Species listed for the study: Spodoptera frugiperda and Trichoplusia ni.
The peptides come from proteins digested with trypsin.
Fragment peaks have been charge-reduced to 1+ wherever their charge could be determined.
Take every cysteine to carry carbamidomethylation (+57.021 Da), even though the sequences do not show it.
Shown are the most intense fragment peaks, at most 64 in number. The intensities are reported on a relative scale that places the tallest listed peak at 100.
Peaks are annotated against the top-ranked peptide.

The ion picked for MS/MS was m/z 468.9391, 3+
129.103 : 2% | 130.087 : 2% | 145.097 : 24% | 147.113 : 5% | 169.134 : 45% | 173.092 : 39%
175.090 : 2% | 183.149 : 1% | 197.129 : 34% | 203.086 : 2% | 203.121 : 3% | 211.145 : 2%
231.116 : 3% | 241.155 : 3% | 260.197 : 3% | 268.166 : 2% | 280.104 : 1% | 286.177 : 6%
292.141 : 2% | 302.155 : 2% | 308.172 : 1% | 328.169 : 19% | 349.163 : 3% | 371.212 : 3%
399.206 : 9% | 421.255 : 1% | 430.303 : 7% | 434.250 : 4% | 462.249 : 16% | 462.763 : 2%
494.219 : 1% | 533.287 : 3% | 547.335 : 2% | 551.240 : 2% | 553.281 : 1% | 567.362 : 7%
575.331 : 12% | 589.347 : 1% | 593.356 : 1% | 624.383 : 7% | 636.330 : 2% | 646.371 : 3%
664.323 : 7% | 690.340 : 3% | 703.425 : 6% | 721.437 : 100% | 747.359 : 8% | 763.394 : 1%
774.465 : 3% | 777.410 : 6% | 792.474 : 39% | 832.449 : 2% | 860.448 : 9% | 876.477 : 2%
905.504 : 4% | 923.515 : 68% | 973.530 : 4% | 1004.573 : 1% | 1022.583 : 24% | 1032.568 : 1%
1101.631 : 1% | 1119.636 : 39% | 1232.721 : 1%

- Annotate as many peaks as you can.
  129.103: y(1)-H2O | 130.087: y(1)-NH3 | 145.097: a(2) | 147.113: y(1) | 169.134: PV-CO internal | 173.092: b(2) | 175.090: MA-CO internal | 183.149: IP-CO internal | 197.129: PV internal | 203.086: MA internal | 203.121: VM-CO internal | 211.145: IP internal | 231.116: VM internal | 260.197: y(2) | 268.166: b(3)-H2O | 286.177: b(3) | 292.141: PGH internal | 302.155: VMA internal | 308.172: HGI internal | 328.169: PVM internal | 349.163: PGHG internal | 399.206: PVMA internal | 421.255: HGII internal | 430.303: y(4) | 462.249: PGHGI internal | 553.281: PVMAPG internal | 567.362: y(5) | 575.331: PGHGII internal | 624.383: y(6) | 721.437: y(7) | 792.474: y(8) | 923.515: y(9) | 1022.583: y(10) | 1119.636: y(11) | 1232.721: y(12)

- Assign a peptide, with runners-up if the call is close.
  TAIPVMAPGHGIIK
How sure: 99%
Runners-up: none

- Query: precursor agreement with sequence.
  The mass error is -0.3 ppm, as the calculated m/z is 468.9392.